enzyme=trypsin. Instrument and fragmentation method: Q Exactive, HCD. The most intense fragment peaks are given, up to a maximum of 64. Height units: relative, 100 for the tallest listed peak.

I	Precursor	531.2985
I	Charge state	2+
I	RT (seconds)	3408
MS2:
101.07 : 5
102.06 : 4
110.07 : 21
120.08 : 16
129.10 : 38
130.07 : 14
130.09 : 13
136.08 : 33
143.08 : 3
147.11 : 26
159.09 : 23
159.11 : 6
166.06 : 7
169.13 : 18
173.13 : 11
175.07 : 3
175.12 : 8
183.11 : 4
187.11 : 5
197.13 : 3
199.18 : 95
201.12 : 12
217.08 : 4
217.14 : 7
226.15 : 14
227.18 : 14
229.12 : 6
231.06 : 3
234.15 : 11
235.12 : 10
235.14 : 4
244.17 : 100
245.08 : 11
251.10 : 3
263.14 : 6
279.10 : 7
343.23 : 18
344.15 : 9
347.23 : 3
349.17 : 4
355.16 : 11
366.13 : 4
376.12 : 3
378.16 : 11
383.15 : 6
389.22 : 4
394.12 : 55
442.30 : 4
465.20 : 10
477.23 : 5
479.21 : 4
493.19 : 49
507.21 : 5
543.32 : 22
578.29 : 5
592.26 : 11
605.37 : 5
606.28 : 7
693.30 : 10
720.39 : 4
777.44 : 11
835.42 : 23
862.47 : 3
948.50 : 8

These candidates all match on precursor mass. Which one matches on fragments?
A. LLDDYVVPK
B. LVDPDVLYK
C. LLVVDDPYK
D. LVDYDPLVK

A
Compare the matched b and y ions: 9 for A, 2 for B, 4 for C and 3 for D.

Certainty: almost certain, 99%
Matched peaks:
ion	m/z
y1-H2O	129.10
y1-NH3	130.09
imm(Y)	136.08
y1	147.11
a2	199.18
y2-H2O	226.15
b2	227.18
y2	244.17
y3	343.23
internal LDD	344.15
internal DYV	378.16
internal DDY	394.12
y4	442.30
internal DYVV	477.23
internal DDYV	493.19
internal LDDY	507.21
y5	605.37
y6	720.39
y7	835.42
y8	948.50